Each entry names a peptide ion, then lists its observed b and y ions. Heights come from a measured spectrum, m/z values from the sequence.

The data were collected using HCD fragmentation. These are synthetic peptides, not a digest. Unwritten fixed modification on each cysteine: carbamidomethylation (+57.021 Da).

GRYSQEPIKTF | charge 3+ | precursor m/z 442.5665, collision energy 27
166.086: 36 <y1>
214.130: 9 <b2>
232.616: 1 <b4++>
267.134: 8 <y2>
296.646: 8 <b5++>
303.186: 73 <y5++>
361.167: 5 <b6++>
377.193: 11 <b3>
395.229: 41 <y3>
409.693: 2 <b7++>
464.225: 37 <b4>
508.313: 14 <y4>
580.807: 5 <b10++>
592.284: 76 <b5>
605.366: 100 <y5>
721.326: 35 <b6>
734.408: 4 <y6>
931.463: 2 <b8>

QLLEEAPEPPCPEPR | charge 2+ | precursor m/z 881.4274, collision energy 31
242.150: 17 <b2>
272.172: 15 <y2>
355.234: 14 <b3>
426.705: 10 <y7++>
498.267: 6 <y4>
852.403: 72 <y7>
1078.499: 100 <y9>
1149.536: 28 <y10>
1407.621: 15 <y12>

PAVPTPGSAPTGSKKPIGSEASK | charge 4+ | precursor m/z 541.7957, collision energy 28
147.113: 3 <y1>
169.097: 27 <b2>
268.166: 34 <b3>
394.711: 2 <y8++>
462.924: 63 <y14+++>
466.266: 20 <b5>
486.603: 7 <y15+++>
515.614: 3 <y16+++>
566.322: 3 <y11++>
566.972: 62 <y18+++>
578.278: 2 <y6>
594.833: 7 <y12++>
600.655: 4 <y19+++>
620.340: 5 <b7>
633.006: 28 <y20+++>
645.357: 14 <y13++>
666.029: 12 <y21+++>
693.883: 100 <y14++>
707.372: 6 <b8>
729.402: 6 <y15++>
772.918: 8 <y16++>
778.409: 11 <b9>
788.415: 8 <y8>
801.428: 12 <y17++>
849.955: 31 <y18++>

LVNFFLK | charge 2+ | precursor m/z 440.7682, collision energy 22
147.113: 3 <y1>
213.160: 28 <b2>
260.197: 3 <y2>
327.203: 2 <b3>
334.692: 1 <y5++>
384.226: 1 <y6++>
407.265: 3 <y3>
474.271: 1 <b4>
554.334: 6 <y4>
621.340: 1 <b5>
668.377: 100 <y5>
734.424: 1 <b6>
767.445: 22 <y6>

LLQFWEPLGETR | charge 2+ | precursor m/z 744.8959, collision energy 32
175.119: 4 <y1>
227.175: 18 <b2>
276.167: 14 <y2>
336.687: 4 <y6++>
355.234: 30 <b3>
401.209: 1 <y7++>
405.209: 2 <y3>
462.231: 11 <y4>
494.248: 1 <y8++>
502.302: 6 <b4>
567.783: 1 <y9++>
575.315: 5 <y5>
631.812: 1 <y10++>
672.367: 100 <y6>
688.382: 3 <b5>
801.410: 41 <y7>
817.424: 2 <b6>
914.477: 1 <b7>
987.489: 60 <y8>
1134.558: 49 <y9>
1262.616: 12 <y10>
1375.700: 1 <y11>

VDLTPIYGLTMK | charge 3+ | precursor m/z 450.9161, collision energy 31
147.113: 35 <y1>
215.103: 14 <b2>
278.153: 39 <y2>
328.187: 8 <b3>
356.689: 10 <y6++>
379.201: 46 <y3>
429.234: 5 <b4>
461.757: 5 <y8++>
492.285: 15 <y4>
526.287: 11 <b5>
549.307: 98 <y5>
639.371: 14 <b6>
712.370: 100 <y6>
825.454: 18 <y7>

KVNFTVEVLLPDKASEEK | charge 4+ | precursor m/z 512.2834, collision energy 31
147.113: 14 <y1>
228.171: 2 <b2>
276.155: 11 <y2>
295.668: 3 <b5++>
403.698: 2 <y7++>
409.724: 2 <b7++>
410.231: 2 <y11+++>
452.225: 100 <y8++>
489.282: 16 <b4>
492.230: 6 <y4>
508.767: 31 <y9++>
563.267: 10 <y5>
565.309: 19 <y10++>
590.330: 31 <b5>
614.843: 22 <y11++>
679.364: 30 <y12++>
689.398: 18 <b6>
691.362: 13 <y6>
728.898: 8 <y13++>
806.389: 9 <y7>
818.441: 18 <b7>
903.442: 90 <y8>
917.509: 8 <b8>
1016.526: 12 <y9>
1030.593: 2 <b9>
1129.610: 7 <y10>